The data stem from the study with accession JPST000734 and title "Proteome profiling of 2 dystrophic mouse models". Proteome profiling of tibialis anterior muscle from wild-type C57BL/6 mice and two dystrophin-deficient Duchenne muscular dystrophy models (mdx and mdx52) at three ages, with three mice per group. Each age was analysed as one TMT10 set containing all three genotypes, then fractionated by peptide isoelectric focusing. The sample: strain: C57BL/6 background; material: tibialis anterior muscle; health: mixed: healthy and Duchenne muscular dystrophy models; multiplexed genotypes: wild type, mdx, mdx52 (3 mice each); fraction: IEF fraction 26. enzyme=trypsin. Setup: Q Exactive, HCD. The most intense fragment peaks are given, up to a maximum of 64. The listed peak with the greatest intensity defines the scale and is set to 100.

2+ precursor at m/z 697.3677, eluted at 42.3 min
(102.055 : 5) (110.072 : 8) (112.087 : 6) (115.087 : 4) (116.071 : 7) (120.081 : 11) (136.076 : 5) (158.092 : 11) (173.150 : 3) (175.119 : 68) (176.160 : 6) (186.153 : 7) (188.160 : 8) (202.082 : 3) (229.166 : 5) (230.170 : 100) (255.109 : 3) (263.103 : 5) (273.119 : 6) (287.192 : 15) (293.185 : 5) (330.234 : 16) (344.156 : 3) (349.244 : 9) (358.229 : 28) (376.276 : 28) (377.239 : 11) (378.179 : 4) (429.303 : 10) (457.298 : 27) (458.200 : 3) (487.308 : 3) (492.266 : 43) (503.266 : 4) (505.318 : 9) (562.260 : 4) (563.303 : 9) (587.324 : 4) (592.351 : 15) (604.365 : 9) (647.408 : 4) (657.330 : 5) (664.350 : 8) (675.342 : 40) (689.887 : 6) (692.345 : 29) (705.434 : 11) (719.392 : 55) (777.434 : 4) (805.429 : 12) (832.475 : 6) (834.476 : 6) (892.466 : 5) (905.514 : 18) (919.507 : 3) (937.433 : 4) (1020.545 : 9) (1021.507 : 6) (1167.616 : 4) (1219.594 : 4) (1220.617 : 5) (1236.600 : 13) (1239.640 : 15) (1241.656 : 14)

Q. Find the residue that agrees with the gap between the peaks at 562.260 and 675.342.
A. It works out to 113.082, which fits leucine or isoleucine (L/I) (residue mass 113.084).

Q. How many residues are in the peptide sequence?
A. It has 11 residues.

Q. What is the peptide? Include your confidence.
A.
- (+229.16)-GAVFDISNADR	99%

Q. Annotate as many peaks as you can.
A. 112.087 R-NH3 immonium; 120.081 F immonium; 158.092 y1-NH3; 175.119 y1; 202.082 int SN; 230.170 intact tag; 263.103 int FD; 273.119 y2-NH3; 287.192 b1; 330.234 a2; 344.156 y3-NH3; 358.229 b2; 429.303 a3; 457.298 b3; 458.200 y4-NH3; 562.260 y5; 604.365 b4; 657.330 y6-H2O; 675.342 y6; 719.392 b5; 832.475 b6; 919.507 b7; 937.433 y8

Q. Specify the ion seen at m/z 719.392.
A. Peak m/z 719.392 -> b5: the first 5 residues (GAVFD), charge 1+.